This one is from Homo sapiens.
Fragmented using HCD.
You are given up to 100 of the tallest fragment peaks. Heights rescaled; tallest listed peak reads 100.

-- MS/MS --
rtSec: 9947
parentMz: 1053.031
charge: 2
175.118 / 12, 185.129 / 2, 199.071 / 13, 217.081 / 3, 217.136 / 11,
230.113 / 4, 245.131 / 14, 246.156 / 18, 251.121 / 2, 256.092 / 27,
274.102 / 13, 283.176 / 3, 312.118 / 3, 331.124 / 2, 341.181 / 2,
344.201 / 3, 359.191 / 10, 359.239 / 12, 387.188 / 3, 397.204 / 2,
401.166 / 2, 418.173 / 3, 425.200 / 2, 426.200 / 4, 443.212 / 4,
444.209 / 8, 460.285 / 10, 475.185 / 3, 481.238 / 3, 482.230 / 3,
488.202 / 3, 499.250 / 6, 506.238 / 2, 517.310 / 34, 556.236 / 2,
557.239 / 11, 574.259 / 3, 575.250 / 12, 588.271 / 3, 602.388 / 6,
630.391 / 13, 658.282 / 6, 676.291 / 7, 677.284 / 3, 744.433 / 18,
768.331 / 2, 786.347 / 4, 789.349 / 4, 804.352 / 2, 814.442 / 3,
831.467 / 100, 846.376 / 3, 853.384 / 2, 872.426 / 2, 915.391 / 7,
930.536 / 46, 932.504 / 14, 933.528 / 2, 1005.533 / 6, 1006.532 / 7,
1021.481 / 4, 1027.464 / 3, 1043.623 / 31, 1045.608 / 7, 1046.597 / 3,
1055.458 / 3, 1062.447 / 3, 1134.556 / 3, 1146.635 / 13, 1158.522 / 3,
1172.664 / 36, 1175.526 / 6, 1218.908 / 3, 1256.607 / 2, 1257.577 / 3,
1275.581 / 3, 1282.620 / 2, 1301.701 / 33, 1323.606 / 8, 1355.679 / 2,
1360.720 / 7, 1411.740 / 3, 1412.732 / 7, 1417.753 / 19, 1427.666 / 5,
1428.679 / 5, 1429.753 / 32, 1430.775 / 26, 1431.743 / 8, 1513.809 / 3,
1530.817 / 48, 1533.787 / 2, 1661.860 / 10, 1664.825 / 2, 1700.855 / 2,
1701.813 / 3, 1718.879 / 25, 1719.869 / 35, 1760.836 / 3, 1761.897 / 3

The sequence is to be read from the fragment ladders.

The uncharged mass of the precursor at m/z 1053.031 (2+) is 2104.047 Da.

In the y series, reading runs from the C-terminus and begins at water plus a proton (19.018):
y1 175.118: +156.100 = R
y2 246.156: +71.038 = A
y3 359.239: +113.083 = L/I
y4 460.285: +101.046 = T
y5 517.310: +57.025 = G
y6 630.391: +113.081 = L/I
y7 744.433: +114.042 = N
y8 831.467: +87.034 = S
y9 930.536: +99.069 = V
y10 1043.623: +113.087 = L/I
y11 1172.664: +129.041 = E
y12 1301.701: +129.037 = E
y13 1429.753: +128.052 = Q
y14 1530.817: +101.064 = T
y15 1661.860: +131.043 = M
y16 1718.879: +57.019 = G
Beyond the last y ion, up to the whole peptide (MH+): 386.18 = a gap (residues unknown)

Beginning at a proton (1.007), read the b ions from the N-terminus:
b2 217.081: +216.074 = a mass that would fit D + T, or E + S
b3 274.102: +57.021 = G
b4 387.188: +113.086 = L/I
b5 444.209: +57.021 = G
b6 575.250: +131.041 = M
b7 676.291: +101.041 = T
b8 804.352: +128.061 = Q
b10 1062.447: +258.095 = maybe E + E
b11 1175.526: +113.079 = L/I

From these steps alone: <gap 216.074>GLGMTQEELVSNLGTLAR. L is written for L/I.

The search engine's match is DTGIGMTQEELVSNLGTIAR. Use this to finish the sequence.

Gap 216.074 -> DT (216.075)
Calculated mass 2104.047 Da; observed 2104.047 Da.

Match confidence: confident, 99%
Assignments:
175.118 y1
246.156 y2
359.239 y3
460.285 y4
517.310 y5
630.391 y6
744.433 y7
831.467 y8
930.536 y9
1043.623 y10
1172.664 y11
1301.701 y12
1429.753 y13
1530.817 y14
1661.860 y15
1718.879 y16
217.081 b2
274.102 b3
387.188 b4
444.209 b5
575.250 b6
676.291 b7
804.352 b8
1062.447 b10
1175.526 b11
814.442 y8-NH3
1411.740 y13-H2O
1412.732 y13-NH3
1700.855 y16-H2O
199.071 b2-H2O
256.092 b3-H2O
426.200 b5-H2O
557.239 b6-H2O
658.282 b7-H2O
786.347 b8-H2O
915.391 b9-H2O
1257.577 b12-NH3
359.191 a4
185.129 int IA
230.113 int TQ
418.173 int GMTQ
1719.869 y16 13C